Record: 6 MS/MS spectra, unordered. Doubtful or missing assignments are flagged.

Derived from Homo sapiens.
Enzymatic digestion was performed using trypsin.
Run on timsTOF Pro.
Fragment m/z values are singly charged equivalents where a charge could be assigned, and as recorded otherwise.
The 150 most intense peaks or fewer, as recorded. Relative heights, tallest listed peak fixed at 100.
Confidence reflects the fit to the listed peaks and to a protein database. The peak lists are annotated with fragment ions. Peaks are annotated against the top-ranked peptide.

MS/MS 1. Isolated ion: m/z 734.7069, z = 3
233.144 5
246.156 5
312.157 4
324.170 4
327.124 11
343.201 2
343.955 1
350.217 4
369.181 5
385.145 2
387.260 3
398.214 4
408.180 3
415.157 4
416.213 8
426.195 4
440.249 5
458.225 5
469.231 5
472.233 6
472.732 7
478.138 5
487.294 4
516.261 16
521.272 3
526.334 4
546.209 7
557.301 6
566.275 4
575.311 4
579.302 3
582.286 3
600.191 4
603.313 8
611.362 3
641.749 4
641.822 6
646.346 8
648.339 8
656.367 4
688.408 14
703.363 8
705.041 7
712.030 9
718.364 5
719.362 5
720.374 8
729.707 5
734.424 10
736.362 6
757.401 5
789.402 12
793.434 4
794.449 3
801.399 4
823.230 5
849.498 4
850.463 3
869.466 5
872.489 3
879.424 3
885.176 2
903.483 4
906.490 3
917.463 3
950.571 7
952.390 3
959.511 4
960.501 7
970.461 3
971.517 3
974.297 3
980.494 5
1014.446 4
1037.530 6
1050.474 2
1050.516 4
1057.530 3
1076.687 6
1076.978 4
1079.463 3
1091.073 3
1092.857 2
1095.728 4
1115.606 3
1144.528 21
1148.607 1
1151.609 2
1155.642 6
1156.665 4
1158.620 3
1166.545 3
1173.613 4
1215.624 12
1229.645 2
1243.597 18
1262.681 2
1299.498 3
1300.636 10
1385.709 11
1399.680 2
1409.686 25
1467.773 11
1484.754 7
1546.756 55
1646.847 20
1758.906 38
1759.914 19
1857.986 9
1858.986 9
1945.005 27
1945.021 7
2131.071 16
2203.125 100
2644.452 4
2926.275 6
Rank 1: none found
Neutral mass: 2201.099 Da

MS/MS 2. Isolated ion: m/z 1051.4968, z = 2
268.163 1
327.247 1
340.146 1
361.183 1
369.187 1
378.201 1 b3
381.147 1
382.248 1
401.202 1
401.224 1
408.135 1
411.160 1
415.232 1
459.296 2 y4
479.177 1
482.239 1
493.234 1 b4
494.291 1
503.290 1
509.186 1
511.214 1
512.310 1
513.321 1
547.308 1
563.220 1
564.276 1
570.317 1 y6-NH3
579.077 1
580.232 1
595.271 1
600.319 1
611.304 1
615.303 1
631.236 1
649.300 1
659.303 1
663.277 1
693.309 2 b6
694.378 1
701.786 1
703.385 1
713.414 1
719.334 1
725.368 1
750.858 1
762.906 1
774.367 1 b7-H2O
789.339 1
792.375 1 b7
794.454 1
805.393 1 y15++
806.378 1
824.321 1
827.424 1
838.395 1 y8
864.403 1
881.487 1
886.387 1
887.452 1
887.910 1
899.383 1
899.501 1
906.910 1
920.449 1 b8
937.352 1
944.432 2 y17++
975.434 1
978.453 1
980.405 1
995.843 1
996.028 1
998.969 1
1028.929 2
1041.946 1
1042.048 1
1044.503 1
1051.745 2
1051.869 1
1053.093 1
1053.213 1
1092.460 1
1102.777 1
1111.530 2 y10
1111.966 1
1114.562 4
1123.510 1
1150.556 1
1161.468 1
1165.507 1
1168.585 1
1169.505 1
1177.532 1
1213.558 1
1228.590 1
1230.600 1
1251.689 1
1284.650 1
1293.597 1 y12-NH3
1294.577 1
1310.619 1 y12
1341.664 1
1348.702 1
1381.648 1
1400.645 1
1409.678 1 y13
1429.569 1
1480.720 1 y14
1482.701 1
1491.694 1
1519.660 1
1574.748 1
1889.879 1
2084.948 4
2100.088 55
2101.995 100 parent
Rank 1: LTYDEAVQAC[Carbamidomethyl]LNDGAQIAK, carrying a sodium ion in place of a proton (+21.982 Da) at an undetermined site (0.40)
Neutral mass: 2100.979 Da

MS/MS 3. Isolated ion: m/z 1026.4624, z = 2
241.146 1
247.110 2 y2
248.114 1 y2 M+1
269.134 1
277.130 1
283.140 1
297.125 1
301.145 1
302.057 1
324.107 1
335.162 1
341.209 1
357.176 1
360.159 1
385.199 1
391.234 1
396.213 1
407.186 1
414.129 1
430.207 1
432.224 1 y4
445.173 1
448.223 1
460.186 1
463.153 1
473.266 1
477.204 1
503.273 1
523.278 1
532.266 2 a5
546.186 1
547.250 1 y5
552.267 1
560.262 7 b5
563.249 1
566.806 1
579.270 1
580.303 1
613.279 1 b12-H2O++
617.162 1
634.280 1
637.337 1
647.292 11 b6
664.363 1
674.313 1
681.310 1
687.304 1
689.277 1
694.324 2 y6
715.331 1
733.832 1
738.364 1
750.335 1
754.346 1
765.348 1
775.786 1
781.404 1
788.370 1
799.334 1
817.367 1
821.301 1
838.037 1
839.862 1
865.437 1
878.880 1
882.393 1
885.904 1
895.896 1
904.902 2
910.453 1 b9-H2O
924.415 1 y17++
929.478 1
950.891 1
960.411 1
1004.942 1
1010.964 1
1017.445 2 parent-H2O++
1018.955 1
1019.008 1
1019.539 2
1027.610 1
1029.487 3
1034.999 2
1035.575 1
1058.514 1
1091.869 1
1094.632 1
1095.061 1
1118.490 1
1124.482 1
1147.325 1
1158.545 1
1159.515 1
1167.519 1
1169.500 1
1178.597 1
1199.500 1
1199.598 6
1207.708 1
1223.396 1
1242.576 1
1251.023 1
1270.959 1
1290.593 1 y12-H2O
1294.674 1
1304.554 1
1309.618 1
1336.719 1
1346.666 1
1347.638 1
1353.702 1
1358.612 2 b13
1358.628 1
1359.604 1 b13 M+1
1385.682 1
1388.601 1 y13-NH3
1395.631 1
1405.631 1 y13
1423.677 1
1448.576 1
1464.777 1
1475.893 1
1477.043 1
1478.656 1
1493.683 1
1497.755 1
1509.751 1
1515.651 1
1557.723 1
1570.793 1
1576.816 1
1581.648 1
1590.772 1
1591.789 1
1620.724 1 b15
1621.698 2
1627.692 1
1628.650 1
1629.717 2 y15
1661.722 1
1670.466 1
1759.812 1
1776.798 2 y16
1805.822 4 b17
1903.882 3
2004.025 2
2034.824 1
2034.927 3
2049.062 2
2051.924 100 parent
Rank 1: FGAFHSPALEDADFDGKPM (0.90)
Neutral mass: 2050.910 Da

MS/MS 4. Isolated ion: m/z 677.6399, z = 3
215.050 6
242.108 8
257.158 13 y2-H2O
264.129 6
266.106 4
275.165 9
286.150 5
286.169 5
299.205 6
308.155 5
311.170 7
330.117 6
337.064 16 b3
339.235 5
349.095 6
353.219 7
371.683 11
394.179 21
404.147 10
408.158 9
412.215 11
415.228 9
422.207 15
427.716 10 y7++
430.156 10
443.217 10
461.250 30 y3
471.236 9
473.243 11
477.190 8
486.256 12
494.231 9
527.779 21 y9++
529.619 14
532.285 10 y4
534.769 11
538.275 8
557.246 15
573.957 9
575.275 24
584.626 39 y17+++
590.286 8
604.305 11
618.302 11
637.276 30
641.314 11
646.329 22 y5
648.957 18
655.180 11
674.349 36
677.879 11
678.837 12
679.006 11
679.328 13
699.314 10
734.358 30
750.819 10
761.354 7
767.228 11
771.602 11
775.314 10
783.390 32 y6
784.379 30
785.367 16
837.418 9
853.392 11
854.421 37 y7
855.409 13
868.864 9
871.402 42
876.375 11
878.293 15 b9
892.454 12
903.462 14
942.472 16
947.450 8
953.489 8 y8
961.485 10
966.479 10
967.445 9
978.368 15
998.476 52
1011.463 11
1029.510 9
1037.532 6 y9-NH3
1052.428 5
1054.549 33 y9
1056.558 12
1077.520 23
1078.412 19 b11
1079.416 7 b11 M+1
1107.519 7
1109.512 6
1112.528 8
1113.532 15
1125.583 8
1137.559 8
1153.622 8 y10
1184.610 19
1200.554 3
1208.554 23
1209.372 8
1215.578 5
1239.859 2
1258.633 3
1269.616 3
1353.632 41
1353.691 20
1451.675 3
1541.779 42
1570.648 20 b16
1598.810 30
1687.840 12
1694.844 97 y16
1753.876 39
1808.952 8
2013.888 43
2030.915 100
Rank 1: C[Cysteinyl]GGPGC[Carbamidomethyl]GGLVTVAHNAWQK (0.85)
Neutral mass: 2029.898 Da

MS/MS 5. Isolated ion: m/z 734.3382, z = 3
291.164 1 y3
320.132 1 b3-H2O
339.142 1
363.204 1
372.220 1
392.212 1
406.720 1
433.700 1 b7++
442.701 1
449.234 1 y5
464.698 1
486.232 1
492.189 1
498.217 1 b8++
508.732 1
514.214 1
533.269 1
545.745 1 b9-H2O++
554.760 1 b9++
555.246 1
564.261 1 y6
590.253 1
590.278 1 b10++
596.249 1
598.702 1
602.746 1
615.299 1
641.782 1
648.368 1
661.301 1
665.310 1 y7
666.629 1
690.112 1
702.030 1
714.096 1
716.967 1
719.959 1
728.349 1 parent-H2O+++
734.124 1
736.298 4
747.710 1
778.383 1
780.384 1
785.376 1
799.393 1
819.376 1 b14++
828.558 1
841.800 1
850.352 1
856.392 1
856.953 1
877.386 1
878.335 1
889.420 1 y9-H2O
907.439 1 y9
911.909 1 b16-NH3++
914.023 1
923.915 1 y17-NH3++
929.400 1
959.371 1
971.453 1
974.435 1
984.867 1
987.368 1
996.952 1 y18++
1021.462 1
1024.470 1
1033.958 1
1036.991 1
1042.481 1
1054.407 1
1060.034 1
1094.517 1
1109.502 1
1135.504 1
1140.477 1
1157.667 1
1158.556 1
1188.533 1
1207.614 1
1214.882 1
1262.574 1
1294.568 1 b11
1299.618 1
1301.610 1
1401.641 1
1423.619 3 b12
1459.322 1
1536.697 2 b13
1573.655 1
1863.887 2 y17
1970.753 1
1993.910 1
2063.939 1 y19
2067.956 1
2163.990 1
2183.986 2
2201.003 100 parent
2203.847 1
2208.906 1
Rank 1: HAEQERDELADEITN[Deamidated]SASGK (0.80); HAEQERDELADEITNSASGK isolated at M+1 (0.05)
Neutral mass: 2199.993 Da

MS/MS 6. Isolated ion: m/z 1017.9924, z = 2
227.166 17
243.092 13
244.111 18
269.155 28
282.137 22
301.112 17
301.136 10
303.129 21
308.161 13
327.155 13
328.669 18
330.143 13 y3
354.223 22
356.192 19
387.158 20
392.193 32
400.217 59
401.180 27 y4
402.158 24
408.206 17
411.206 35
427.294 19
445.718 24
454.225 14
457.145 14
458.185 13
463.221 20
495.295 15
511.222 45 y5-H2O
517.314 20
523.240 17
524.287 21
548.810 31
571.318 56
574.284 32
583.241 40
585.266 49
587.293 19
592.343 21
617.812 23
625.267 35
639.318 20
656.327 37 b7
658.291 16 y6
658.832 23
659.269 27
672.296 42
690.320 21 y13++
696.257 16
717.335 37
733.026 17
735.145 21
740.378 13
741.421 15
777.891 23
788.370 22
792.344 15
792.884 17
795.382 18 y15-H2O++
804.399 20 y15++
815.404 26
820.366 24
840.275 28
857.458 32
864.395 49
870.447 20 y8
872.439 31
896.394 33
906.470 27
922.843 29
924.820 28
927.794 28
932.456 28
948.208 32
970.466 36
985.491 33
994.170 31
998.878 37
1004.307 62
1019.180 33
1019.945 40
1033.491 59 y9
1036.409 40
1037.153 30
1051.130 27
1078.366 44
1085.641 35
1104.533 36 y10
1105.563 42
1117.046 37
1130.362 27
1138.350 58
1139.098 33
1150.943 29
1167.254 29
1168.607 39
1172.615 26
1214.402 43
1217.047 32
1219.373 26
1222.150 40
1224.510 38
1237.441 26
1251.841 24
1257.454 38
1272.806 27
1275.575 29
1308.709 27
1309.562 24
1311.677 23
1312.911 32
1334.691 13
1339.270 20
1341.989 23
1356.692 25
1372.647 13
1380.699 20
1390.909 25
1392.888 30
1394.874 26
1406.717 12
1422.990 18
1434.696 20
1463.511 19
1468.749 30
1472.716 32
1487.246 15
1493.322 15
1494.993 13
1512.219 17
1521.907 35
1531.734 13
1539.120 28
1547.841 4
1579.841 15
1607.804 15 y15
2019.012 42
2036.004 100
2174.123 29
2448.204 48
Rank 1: ELGGAIDFGAAYVLEQASSH (0.45)
Neutral mass: 2033.970 Da